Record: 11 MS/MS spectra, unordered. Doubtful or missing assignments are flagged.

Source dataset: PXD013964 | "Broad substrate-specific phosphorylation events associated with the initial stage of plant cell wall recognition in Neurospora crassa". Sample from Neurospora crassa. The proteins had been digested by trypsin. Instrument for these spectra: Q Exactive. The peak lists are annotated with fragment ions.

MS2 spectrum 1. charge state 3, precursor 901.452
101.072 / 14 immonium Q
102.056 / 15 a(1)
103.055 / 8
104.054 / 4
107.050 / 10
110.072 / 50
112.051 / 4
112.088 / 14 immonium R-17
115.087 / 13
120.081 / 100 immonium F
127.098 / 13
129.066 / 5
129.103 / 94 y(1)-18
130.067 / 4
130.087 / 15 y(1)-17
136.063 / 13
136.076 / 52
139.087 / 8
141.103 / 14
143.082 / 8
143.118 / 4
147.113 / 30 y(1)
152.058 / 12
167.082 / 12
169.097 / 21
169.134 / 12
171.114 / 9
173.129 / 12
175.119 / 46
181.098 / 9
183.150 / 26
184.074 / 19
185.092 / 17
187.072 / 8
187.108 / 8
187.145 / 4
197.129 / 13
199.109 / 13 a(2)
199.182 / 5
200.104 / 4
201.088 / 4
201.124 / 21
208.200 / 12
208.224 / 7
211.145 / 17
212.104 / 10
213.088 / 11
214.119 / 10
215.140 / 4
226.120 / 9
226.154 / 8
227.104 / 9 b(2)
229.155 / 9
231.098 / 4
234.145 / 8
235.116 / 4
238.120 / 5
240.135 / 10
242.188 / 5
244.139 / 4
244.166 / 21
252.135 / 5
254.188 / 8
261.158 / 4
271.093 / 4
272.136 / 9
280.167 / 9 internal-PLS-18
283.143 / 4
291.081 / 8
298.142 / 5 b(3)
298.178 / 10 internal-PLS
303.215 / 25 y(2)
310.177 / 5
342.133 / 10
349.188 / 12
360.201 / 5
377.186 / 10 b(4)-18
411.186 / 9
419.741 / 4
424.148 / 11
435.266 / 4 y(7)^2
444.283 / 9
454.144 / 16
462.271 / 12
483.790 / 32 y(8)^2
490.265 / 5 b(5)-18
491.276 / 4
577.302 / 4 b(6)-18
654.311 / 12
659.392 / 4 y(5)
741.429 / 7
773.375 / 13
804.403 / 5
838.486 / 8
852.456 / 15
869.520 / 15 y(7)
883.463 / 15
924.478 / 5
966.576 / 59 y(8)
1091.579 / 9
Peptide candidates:
  EPAPLSLFDGS(+79.97)PTTELPPIQLDRK picked at isotope +1 [45%]
  EPAPLSLFDGSPTT(+79.97)ELPPIQLDRK picked at isotope +1 [15%]
  EPAPLS(+79.97)LFDGSPTTELPPIQLDRK picked at isotope +1 [10%]
  EPAPLSLFDGSPT(+79.97)TELPPIQLDRK picked at isotope +1 [10%]
Organism: Neurospora crassa | Observed mass: 2701.334 Da (M+1 peak)

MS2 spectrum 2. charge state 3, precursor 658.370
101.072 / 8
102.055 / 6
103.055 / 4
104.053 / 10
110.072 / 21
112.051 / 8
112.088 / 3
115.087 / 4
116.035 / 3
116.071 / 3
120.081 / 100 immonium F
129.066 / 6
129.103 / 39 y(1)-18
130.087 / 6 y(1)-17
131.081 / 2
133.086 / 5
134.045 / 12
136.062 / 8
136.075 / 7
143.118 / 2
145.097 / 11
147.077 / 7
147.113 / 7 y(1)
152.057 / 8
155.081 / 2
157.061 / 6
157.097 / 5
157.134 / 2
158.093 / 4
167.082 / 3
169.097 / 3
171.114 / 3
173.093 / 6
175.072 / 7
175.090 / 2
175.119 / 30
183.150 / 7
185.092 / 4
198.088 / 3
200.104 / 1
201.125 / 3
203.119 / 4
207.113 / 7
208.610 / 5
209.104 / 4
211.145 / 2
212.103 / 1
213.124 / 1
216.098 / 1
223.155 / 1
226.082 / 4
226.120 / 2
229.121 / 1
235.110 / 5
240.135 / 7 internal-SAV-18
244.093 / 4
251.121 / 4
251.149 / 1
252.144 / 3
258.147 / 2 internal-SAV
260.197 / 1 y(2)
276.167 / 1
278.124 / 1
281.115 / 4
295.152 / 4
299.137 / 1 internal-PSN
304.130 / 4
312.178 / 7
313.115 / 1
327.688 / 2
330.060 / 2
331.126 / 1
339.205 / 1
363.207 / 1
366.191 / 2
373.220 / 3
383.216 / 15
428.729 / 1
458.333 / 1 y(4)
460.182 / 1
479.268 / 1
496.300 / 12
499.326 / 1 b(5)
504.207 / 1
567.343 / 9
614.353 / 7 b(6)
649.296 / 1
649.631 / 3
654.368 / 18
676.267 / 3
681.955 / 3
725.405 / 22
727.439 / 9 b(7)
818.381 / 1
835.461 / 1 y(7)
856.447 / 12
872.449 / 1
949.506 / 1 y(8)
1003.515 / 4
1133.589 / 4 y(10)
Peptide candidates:
  KSAVLDLIPSNFDDVVLK [85%]
Mods: none | Share of listed intensity explained: 31% | Bonds covered: 9 of 17 | Organism: Neurospora crassa | Observed mass: 1972.088 Da

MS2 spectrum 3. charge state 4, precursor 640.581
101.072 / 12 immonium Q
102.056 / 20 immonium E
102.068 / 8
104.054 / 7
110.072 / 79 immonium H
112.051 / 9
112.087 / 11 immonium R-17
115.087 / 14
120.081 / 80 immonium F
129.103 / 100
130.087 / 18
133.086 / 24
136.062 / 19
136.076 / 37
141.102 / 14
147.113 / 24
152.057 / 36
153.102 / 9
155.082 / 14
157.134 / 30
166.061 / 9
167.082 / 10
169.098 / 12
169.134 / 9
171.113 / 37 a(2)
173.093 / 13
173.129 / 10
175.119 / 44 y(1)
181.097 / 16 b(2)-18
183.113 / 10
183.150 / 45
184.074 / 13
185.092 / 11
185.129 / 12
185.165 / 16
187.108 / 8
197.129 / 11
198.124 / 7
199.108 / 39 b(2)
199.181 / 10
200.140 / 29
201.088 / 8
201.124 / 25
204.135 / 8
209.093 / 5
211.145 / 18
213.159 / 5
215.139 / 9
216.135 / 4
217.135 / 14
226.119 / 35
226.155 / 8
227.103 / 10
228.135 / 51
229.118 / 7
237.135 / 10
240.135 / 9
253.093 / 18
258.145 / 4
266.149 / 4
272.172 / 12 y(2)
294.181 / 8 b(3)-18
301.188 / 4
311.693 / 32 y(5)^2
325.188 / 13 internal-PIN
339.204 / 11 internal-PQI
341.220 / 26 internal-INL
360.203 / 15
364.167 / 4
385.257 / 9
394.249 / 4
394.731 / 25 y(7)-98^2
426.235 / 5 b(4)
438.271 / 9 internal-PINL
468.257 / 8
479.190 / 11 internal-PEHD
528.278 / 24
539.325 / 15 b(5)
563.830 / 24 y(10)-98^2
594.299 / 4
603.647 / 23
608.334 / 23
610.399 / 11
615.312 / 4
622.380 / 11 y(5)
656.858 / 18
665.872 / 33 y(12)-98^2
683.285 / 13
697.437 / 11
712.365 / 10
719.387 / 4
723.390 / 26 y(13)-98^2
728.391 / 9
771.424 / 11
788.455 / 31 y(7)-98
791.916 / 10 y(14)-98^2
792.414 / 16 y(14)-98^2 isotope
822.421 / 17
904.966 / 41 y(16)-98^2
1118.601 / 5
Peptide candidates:
  TPINLIPEHDGFPQIPS(+79.97)PPRPR picked at isotope +1 [99%]
Mods: phosphorylation on S17 | Share of listed intensity explained: 39% | Bonds covered: 6 of 21 | Organism: Neurospora crassa | Observed mass: 2558.295 Da (M+1 peak)

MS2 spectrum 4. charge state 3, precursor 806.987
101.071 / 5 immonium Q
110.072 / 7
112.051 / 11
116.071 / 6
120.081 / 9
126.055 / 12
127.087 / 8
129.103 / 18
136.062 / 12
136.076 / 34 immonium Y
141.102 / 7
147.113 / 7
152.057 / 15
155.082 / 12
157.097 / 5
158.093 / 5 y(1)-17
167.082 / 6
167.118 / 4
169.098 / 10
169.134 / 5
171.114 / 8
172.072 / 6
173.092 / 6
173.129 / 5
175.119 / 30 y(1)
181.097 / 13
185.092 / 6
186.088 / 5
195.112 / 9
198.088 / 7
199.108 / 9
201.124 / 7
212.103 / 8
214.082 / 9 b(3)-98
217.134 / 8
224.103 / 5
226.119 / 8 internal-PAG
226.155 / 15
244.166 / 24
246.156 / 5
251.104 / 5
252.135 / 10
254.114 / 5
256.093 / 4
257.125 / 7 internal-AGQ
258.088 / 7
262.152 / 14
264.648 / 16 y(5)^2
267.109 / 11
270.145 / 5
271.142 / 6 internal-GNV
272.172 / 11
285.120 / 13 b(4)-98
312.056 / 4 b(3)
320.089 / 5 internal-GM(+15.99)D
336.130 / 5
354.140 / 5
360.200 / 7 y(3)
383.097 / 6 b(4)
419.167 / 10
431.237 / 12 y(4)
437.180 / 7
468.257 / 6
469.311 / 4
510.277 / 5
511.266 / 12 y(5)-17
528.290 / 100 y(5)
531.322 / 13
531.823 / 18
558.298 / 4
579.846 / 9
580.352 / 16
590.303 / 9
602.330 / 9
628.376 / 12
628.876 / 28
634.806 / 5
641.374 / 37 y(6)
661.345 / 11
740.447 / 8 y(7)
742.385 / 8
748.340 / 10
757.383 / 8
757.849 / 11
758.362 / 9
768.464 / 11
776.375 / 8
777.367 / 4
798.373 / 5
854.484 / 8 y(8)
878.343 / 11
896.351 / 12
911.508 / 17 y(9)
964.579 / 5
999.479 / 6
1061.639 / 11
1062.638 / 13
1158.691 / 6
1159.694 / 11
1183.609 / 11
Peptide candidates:
  SS(+79.97)GAST(+79.97)PNYGM(+15.99)DYGNVLPAGQR picked at isotope +1 [30%]
  S(+79.97)SGAST(+79.97)PNYGM(+15.99)DYGNVLPAGQR picked at isotope +1 [20%]
  SS(+79.97)GAS(+79.97)TPNYGM(+15.99)DYGNVLPAGQR picked at isotope +1 [10%]
  SS(+79.97)GASTPNYGM(+15.99)DY(+79.97)GNVLPAGQR picked at isotope +1 [5%]
Observed mass: 2417.939 Da (M+1 peak)

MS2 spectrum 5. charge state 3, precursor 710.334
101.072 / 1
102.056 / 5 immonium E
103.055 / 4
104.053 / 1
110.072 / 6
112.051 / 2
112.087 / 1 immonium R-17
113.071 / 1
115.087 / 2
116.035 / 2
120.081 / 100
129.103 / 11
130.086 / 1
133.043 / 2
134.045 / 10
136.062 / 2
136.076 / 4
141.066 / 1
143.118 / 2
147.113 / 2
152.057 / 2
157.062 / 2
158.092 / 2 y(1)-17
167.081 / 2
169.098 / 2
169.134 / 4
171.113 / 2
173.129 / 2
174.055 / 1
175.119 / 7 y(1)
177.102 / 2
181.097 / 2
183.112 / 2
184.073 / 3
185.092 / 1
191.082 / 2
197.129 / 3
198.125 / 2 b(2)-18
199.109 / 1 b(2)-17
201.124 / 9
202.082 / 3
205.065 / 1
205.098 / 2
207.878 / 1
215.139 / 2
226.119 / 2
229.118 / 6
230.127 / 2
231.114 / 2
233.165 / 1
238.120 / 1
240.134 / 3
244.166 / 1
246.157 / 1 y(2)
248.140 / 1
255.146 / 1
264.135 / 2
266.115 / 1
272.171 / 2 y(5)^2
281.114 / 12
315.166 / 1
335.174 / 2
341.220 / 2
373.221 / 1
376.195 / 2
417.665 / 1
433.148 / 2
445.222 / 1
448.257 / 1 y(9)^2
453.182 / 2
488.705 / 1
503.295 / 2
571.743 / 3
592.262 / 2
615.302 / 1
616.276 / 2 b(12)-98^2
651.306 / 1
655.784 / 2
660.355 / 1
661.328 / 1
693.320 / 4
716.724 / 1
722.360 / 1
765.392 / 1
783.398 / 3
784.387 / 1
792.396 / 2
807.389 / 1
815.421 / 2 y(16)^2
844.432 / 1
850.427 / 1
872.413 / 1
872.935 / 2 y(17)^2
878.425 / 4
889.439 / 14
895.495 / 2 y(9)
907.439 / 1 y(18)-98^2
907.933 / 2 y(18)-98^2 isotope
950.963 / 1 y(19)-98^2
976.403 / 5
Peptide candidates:
  KSS(+79.97)DTSSSSERPASPLSPAR picked at isotope +2 [50%]
  KS(+79.97)SDTSSSSERPASPLSPAR picked at isotope +2 [10%]
Observed mass: 2127.980 Da (M+2 peak)

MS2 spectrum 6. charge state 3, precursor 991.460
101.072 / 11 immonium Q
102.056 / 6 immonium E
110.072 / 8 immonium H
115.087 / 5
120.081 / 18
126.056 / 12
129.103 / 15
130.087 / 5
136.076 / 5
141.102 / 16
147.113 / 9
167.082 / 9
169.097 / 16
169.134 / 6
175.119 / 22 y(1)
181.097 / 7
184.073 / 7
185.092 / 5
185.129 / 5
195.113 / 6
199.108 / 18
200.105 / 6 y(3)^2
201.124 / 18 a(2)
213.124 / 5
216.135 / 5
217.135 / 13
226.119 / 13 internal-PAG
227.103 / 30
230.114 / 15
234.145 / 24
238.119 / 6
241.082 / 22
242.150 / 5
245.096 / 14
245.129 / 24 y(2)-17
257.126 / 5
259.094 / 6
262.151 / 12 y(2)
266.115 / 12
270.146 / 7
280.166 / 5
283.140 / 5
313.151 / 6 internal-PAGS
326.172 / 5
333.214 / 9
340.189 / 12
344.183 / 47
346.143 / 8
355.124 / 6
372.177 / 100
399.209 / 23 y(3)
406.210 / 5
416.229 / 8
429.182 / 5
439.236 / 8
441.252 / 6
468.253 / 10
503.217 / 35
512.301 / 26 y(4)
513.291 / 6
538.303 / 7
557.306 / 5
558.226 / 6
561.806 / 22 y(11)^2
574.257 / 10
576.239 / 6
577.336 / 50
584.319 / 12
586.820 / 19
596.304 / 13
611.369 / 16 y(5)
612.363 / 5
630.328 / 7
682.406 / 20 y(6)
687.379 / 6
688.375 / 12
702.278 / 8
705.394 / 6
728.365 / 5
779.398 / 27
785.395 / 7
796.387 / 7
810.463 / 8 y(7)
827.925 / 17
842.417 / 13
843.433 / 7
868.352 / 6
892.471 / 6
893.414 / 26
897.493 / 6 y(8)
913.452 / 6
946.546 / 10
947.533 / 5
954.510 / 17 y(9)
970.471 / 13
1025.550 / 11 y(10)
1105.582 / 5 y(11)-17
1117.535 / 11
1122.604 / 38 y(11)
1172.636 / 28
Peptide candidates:
  LDNSSDDESDIEAGDSSLPAGSQAVIHSR [90%]
Mods: none | Share of listed intensity explained: 24% | Bonds covered: 11 of 28 | Organism: Neurospora crassa | Observed mass: 2971.358 Da

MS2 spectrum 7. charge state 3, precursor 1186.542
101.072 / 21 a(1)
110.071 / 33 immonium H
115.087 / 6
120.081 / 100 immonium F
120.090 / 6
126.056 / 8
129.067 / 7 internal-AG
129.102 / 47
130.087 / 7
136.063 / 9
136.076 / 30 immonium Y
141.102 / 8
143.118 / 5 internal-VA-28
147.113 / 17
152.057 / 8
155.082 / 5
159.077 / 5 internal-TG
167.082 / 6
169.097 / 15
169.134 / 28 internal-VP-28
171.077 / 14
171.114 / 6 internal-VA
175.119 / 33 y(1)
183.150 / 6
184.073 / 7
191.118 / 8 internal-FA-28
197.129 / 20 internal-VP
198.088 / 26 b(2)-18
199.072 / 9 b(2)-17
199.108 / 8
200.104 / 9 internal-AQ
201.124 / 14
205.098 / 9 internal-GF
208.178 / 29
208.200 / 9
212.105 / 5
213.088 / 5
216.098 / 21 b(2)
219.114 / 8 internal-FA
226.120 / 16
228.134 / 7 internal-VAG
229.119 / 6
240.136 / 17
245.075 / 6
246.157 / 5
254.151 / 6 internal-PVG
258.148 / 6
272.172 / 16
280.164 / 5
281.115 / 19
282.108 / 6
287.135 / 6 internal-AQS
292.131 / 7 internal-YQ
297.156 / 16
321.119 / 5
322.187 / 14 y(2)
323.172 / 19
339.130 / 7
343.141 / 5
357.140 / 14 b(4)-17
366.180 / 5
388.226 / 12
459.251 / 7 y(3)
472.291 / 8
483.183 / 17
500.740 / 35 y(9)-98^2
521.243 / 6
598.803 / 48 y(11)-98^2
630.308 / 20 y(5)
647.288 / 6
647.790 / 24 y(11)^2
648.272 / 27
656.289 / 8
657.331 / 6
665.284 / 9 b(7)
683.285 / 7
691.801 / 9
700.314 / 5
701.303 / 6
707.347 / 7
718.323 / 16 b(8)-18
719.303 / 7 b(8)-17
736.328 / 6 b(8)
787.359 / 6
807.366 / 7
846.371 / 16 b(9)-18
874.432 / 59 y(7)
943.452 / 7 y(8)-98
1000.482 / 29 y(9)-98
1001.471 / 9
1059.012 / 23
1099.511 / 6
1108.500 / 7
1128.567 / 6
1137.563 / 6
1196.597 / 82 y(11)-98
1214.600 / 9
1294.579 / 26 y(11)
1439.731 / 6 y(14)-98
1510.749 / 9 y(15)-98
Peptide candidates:
  QSTGSGFAQSYQSAAFGSSVAGSVPVGS(+79.97)PFGNHFR picked at isotope +1 [90%]
Mods: phosphorylation on S28 | Share of listed intensity explained: 58% | Bonds covered: 9 of 34 | Organism: Neurospora crassa | Observed mass: 3556.604 Da (M+1 peak)

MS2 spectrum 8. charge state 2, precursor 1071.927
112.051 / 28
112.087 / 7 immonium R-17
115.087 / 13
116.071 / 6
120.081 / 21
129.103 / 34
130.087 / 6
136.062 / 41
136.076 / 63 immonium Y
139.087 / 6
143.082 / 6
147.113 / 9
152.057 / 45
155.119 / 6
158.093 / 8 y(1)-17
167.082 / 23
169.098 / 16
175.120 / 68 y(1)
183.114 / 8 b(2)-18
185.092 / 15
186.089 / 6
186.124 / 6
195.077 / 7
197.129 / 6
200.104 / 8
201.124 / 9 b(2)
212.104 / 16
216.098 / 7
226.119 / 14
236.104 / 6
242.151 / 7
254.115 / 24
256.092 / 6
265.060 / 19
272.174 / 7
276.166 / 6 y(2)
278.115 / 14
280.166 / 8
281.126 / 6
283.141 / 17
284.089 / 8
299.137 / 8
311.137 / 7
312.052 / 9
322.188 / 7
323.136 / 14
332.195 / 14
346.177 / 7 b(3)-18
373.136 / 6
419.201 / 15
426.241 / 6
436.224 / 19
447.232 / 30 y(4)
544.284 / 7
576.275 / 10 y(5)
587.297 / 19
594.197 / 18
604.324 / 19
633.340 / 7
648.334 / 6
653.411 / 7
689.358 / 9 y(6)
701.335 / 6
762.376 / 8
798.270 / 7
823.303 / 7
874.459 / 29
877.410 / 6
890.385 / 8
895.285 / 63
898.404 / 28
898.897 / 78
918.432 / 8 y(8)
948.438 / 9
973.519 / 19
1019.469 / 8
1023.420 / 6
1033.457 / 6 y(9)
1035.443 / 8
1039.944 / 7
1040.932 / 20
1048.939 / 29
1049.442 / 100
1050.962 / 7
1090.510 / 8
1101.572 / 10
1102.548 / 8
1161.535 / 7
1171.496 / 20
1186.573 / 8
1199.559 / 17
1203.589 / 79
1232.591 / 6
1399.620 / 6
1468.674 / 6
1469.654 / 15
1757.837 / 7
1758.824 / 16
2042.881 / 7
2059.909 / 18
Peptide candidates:
  LSYNPSLS(+79.97)S(+79.97)DNDIEGNTR picked at isotope +1 [35%]
  LSYNPS(+79.97)LSS(+79.97)DNDIEGNTR picked at isotope +1 [25%]
  LSYNPS(+79.97)LS(+79.97)SDNDIEGNTR picked at isotope +1 [25%]
Organism: Neurospora crassa | Observed mass: 2141.839 Da (M+1 peak)

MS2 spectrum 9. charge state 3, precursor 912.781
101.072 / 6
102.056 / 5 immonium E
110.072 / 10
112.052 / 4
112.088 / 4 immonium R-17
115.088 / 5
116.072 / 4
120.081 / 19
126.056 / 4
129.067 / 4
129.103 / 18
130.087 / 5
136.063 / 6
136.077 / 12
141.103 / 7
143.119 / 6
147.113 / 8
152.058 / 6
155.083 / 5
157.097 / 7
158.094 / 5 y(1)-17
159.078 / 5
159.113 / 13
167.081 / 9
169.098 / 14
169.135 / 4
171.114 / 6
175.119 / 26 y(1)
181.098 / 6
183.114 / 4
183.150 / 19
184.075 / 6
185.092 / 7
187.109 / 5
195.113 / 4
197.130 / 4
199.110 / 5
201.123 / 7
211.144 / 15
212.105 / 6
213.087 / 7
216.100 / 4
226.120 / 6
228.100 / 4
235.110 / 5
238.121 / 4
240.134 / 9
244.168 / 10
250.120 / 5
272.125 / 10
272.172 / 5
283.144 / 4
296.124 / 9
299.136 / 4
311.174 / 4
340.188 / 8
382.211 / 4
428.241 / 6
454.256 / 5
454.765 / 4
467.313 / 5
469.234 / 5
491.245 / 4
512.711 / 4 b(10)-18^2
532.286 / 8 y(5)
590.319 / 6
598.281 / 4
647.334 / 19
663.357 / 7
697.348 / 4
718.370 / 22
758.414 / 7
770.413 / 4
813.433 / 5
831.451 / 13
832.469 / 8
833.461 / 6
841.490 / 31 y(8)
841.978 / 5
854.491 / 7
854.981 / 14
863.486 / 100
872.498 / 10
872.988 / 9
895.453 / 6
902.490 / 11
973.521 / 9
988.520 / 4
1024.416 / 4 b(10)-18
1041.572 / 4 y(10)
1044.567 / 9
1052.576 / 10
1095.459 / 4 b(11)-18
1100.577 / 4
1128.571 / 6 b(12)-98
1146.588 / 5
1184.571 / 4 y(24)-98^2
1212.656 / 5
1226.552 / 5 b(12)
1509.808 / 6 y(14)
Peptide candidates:
  RLSDAS(+79.97)SSASALPLEEEAPLVTAANR picked at isotope +1 [15%]
  RLSDASS(+79.97)SASALPLEEEAPLVTAANR picked at isotope +1 [15%]
  RLS(+79.97)DASSSASALPLEEEAPLVTAANR picked at isotope +1 [15%]
  RLSDASSS(+79.97)ASALPLEEEAPLVTAANR picked at isotope +1 [10%]
Observed mass: 2735.321 Da (M+1 peak)

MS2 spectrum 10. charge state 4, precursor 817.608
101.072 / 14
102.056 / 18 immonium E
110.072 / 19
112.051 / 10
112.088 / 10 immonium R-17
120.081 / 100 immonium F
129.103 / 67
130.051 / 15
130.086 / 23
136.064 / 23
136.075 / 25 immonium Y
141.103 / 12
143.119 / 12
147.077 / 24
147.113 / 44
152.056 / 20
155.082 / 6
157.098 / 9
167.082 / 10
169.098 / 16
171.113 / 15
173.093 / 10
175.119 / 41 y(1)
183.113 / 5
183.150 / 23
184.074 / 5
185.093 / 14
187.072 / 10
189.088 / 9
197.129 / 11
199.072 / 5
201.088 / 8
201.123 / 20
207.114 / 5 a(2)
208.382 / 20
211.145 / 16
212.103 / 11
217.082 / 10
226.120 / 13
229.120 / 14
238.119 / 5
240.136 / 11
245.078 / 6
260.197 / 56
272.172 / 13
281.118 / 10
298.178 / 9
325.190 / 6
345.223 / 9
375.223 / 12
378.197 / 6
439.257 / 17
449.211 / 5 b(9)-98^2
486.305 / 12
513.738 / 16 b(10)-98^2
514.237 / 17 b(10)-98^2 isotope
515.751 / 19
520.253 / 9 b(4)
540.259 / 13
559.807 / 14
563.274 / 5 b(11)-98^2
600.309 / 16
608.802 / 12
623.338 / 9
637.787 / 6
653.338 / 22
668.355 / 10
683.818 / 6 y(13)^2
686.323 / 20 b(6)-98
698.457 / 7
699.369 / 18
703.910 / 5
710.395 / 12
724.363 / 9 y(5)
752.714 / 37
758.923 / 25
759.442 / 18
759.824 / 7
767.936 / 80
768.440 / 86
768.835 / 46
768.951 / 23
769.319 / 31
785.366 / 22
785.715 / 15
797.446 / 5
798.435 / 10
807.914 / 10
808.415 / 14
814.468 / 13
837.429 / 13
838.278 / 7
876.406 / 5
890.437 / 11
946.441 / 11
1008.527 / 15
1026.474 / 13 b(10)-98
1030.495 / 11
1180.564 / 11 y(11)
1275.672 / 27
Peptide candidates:
  SFREPS(+79.97)PGGEVAESELM(+15.99)GEGDGGGLEEYKR picked at isotope +2 [85%]
Mods: phosphorylation on S6 and oxidation on M17 | Share of listed intensity explained: 18% | Bonds covered: 5 of 29 | Organism: Neurospora crassa | Observed mass: 3266.403 Da (M+2 peak)

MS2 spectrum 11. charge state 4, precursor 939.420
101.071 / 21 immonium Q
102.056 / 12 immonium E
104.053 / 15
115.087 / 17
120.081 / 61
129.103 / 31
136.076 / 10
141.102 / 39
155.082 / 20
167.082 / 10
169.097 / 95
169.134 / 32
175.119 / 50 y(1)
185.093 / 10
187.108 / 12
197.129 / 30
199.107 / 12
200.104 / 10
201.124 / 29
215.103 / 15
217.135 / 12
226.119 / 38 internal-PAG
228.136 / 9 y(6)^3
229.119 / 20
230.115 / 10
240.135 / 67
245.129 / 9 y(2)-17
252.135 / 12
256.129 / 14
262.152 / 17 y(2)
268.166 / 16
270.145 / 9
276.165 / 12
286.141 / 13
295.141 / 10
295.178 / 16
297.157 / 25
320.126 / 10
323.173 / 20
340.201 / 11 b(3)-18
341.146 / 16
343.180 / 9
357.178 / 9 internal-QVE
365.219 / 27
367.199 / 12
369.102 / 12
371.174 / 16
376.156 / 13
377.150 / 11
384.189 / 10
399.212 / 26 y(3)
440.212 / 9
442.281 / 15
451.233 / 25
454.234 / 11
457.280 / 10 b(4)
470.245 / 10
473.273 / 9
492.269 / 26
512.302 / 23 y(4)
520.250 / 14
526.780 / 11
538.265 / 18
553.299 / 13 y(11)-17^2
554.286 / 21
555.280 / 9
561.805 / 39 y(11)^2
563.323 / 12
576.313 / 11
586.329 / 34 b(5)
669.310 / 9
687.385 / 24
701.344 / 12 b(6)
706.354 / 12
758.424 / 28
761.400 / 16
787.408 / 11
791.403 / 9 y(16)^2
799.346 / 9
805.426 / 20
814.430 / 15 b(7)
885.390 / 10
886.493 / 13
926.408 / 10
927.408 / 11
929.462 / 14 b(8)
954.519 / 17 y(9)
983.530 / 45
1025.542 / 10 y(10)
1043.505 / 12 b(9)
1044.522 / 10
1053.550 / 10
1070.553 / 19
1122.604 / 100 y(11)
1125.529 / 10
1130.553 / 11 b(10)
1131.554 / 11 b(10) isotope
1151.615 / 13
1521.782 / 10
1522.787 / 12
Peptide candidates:
  KTQVEDLDNSS(+79.97)DDESDIEAGDSSLPAGSQAVIHSR picked at isotope +2 [35%]
  KTQVEDLDNSSDDES(+79.97)DIEAGDSSLPAGSQAVIHSR picked at isotope +2 [35%]
  KTQVEDLDNS(+79.97)SDDESDIEAGDSSLPAGSQAVIHSR picked at isotope +2 [15%]
Organism: Neurospora crassa | Observed mass: 3753.651 Da (M+2 peak)